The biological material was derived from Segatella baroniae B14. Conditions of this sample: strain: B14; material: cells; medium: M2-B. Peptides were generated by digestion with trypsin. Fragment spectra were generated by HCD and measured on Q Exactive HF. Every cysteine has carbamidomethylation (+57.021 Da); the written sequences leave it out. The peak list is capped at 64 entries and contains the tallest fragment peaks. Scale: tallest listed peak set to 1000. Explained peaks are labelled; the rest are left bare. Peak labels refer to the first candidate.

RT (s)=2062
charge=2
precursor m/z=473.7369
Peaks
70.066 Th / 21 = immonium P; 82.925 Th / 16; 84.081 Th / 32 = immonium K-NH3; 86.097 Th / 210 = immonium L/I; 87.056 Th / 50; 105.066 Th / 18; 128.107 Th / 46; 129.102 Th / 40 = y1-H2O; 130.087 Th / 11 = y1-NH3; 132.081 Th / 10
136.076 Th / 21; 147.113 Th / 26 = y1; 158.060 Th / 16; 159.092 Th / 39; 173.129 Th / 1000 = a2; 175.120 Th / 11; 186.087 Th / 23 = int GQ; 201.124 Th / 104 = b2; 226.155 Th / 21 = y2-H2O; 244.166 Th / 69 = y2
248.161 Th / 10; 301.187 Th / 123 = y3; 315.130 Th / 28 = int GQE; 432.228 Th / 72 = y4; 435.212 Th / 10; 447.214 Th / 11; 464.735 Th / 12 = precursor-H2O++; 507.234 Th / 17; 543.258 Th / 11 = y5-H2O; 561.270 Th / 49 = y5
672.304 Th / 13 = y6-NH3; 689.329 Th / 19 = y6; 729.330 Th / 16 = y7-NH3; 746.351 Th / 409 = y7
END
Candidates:
  SIGQEMGPK [99%]
Modified residues: none; Elemental formula: C39H67N11O14S; Monoisotopic mass: 945.4590 Da; Precursor mass error: +0.3 ppm; Backbone bonds with an ion: 7 of 8; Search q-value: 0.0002; Protein's organism: Segatella baroniae; Stretches of unproven order: S1-I2